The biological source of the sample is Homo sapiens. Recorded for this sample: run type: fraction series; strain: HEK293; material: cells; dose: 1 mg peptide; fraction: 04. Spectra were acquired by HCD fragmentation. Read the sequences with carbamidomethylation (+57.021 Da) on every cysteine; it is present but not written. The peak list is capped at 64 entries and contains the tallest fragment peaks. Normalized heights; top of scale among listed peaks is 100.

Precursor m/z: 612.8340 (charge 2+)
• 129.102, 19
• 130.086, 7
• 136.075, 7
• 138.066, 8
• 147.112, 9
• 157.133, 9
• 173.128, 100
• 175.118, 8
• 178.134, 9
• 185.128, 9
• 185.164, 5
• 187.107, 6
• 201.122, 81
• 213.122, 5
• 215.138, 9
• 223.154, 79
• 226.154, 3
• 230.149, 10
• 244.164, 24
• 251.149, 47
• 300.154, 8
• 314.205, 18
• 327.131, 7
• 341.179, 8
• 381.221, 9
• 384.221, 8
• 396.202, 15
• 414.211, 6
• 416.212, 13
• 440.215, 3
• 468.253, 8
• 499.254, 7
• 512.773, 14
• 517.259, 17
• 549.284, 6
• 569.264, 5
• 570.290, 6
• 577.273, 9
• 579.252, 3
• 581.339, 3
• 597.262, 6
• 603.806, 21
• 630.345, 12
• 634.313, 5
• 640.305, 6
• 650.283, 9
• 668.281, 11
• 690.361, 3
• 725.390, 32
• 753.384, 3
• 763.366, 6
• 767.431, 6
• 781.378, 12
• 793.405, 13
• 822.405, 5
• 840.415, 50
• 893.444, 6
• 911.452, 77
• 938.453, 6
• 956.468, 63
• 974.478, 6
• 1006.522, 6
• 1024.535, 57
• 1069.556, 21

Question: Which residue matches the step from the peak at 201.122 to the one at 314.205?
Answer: Measured gap 113.083 versus residue mass 113.084: a match to leucine or isoleucine (L/I).

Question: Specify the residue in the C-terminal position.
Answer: Lysine [K].

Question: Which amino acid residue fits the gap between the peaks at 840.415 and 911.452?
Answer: Peak-to-peak difference 71.037; matches alanine (A), residue mass 71.037.

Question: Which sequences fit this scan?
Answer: TVIADGSLSHPK [fairly high]

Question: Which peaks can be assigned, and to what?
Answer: 147.112 is y1, 244.164 is y2, 381.221 is y3, 468.253 is y4, 581.339 is y5, 725.390 is y7, 840.415 is y8, 911.452 is y9, 1024.535 is y10, 512.773 is y10++, 201.122 is b2, 314.205 is b3, 129.102 is y1-H2O, 130.086 is y1-NH3, 226.154 is y2-H2O, 822.405 is y8-H2O, 893.444 is y9-H2O, 1006.522 is y10-H2O, 173.128 is a2, 157.133 is internal IA-CO, 185.128 is internal IA, 300.154 is internal IAD

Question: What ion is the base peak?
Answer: m/z 173.128 is identified as a2, representing the first 2 residues (TV), charge 1+, minus CO.

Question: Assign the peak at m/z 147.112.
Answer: m/z 147.112 is assigned as y1, that is, the last residue (K), charge 1+.